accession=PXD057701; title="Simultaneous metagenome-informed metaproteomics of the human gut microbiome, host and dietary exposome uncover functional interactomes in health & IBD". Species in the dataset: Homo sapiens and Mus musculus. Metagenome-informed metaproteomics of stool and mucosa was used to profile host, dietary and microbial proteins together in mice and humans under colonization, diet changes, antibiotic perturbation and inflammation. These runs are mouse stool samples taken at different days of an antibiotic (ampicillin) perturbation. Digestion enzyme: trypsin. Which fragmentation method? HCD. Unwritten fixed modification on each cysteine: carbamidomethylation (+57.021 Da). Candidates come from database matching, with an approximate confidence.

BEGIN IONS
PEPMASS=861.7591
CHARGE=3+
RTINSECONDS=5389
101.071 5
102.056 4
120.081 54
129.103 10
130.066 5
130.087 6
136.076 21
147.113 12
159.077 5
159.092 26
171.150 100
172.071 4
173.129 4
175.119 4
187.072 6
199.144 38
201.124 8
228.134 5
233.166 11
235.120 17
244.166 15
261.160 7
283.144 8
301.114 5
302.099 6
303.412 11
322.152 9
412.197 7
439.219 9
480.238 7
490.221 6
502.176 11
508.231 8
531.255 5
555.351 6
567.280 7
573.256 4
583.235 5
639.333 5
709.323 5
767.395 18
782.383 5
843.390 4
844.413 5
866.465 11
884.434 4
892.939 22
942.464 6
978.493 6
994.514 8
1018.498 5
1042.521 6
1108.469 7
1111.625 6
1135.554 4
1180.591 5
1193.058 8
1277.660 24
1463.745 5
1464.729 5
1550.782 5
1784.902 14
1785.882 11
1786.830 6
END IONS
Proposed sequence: VVN[Deamidated]GEEAVPHSWPWQVSLQYEK 0.98
Chemical formula: C119H171N29O36 | Precursor mass error: +4.4 ppm | Explained intensity: 68% | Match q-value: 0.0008 | From protein: Chymotrypsin-like elastase family member 3B (Cela3b, Q9CQ52) | Measured neutral mass: 2582.255 Da | Order not shown by the fragments: G4-E5, E6-A7, S17-L18, Y20-E21
Peak annotations: 147.113 (y1), 439.219 (y3), 567.280 (y4), 767.395 (y6), 866.465 (y7), 994.514 (y8), 1180.591 (y9), 1277.660 (y10), 639.333 (y10++), 1463.745 (y11), 1550.782 (y12), 844.413 (y13++), 1784.902 (y14), 892.939 (y14++), 942.464 (y15++), 1042.521 (y17++), 1135.554 (y19++), 1193.058 (y20++), 199.144 (b2), 129.103 (y1-H2O), 130.087 (y1-NH3), 130.066 (y2-NH3++), 884.434 (y14-NH3++), 171.150 (a2), 159.077 (internal GE-CO), 173.129 (internal SL-CO), 187.072 (internal GE), 201.124 (internal SL), 228.134 (internal QV), 235.120 (internal PH), 302.099 (internal N[Deamidated]GE), 322.152 (internal PHS), 412.197 (internal PWQ), 508.231 (internal PHSW), 101.071 (imm Q), 102.056 (imm E), 136.076 (imm Y), 159.092 (imm W)